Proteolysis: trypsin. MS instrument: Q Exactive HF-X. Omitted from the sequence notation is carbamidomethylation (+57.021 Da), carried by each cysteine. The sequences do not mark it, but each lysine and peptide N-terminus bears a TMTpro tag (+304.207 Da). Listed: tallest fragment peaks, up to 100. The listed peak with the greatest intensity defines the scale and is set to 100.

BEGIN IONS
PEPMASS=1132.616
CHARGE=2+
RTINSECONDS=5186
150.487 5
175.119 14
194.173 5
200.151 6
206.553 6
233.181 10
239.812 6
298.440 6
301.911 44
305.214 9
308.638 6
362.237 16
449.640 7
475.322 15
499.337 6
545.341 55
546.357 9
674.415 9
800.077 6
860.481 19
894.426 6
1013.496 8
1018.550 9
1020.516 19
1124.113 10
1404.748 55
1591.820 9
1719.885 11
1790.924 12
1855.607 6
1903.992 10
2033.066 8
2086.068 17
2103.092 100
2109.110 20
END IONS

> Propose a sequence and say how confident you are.
1. GLAQADGTLITCVDSGILR	0.99

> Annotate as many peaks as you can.
175.119 (y1); 305.214 (whole tag); 362.237 (b1); 475.322 (b2); 545.341 (y5); 546.357 (b3); 674.415 (b4); 860.481 (b6); 1018.550 (b8); 1020.516 (y9); 1124.113 (p-NH3 2+); 1404.748 (y13); 1719.885 (b14)

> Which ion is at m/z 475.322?
m/z 475.322 corresponds to b2, i.e. the first 2 residues (GL), charge 1+.

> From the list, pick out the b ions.
b1, b2, b3, b4, b6, b8 and b14.